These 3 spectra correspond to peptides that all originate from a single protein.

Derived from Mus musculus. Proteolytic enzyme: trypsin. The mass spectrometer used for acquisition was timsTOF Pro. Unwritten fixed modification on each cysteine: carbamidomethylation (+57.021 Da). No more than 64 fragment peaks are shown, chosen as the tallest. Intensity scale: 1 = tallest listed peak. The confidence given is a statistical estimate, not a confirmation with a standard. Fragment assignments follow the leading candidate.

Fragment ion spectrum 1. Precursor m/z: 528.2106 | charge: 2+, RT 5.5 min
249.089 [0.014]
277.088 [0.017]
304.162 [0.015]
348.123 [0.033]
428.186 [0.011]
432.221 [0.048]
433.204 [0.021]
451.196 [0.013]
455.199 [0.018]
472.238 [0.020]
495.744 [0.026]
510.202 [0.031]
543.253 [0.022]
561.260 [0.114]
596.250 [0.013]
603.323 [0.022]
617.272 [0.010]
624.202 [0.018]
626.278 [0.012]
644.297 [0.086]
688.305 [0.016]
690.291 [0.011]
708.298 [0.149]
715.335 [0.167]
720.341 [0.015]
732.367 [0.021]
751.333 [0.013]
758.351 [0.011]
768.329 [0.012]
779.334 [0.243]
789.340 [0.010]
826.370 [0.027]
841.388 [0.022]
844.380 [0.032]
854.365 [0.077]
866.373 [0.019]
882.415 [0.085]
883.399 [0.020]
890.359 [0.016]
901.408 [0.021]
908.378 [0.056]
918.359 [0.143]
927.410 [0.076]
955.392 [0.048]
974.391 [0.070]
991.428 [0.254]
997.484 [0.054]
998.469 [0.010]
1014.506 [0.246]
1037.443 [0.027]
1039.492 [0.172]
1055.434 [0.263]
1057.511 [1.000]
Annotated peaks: y2 +ER at 304.162, y3 +Q at 432.221, y4 +E at 561.260, y5 +M[Oxidation] at 708.298, y6 +A at 779.334, y7 +E at 908.378, b2 +M[Oxidation]E at 277.088, b3 +A at 348.123, b5 +M[Oxidation]E at 624.202, y4-H2O at 543.253, y5-CH4SO at 644.297, y5-H2O at 690.291, y6-CH4SO at 715.335, y7-CH4SO at 844.380, a2 at 249.089
Best match: M[Oxidation]EAM[Oxidation]EQER - confident, 99%

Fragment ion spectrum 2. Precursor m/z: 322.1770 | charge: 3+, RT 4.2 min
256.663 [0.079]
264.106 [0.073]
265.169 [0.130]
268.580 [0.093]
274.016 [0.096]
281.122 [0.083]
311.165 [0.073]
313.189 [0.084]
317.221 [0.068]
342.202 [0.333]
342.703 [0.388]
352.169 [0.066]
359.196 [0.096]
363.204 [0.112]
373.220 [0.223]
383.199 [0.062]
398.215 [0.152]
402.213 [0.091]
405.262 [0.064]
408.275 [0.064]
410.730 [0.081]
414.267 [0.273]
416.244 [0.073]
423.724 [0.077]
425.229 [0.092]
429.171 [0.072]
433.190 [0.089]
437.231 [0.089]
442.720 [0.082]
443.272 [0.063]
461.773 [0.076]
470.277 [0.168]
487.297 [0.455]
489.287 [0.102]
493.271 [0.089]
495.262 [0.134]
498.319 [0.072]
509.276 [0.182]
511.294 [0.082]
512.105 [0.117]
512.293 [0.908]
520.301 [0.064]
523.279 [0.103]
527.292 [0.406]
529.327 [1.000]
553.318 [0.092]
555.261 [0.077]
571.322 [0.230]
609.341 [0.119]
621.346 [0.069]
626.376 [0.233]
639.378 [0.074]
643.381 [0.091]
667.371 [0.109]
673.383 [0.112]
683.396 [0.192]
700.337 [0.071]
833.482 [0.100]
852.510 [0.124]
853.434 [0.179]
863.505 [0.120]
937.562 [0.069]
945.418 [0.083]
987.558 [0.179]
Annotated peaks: y4 at 529.327, y4²⁺ at 265.169, y5 +P at 626.376, y6 +G at 683.396, y6²⁺ at 342.202, y7²⁺ +H at 410.730, y4-NH3 at 512.293, y5-NH3 at 609.341, y7-NH3²⁺ at 402.213, b3-H2O at 264.106
Best match: GSHGPPTRR - fairly confident, 95%

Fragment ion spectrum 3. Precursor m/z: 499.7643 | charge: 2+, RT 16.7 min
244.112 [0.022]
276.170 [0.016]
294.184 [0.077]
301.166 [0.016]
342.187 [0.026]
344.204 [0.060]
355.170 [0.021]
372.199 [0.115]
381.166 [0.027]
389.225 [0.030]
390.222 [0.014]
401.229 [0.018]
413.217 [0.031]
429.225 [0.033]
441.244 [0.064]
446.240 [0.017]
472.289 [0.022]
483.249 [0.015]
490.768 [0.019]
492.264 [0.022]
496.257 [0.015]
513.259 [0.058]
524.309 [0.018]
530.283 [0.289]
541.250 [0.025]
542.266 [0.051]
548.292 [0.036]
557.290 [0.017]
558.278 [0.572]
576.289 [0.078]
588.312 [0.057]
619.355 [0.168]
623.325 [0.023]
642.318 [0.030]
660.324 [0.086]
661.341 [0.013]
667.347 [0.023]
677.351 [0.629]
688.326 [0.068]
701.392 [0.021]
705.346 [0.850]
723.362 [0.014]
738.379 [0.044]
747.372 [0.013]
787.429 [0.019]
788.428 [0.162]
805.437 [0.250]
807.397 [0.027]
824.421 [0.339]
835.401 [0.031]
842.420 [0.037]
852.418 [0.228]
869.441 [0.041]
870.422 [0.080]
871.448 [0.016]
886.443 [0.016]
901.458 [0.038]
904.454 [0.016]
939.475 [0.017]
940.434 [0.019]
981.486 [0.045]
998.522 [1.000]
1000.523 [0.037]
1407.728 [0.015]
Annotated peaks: y2 +FK at 294.184, y3 +F at 441.244, y7 at 842.420, b3 +RSG at 301.166, b4 +A at 372.199, b5 +W at 558.278, b6 +F at 705.346, b7 +F at 852.418, y2-H2O at 276.170, y7-H2O at 824.421, b4-NH3 at 355.170, b5-NH3 at 541.250, b6-NH3 at 688.326, b7-NH3 at 835.401, a4 at 344.204, a5 at 530.283, a6 at 677.351, precursor at 998.522
Best match: RSGAWFFK - confident, 99%
Further peaks fit a co-eluting peptide: GHWFLSPR (2+), giving b3 at 381.166, y4 at 472.289, y5 at 619.355, y6 at 805.437

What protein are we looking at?
Rabphilin-3A (Rph3a, P47708).

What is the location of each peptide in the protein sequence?
MEAMEQER (64-71), RSGAWFFK (149-156), GSHGPPTRR (224-232).

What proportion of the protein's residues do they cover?
Coverage 4% (25/681 residues).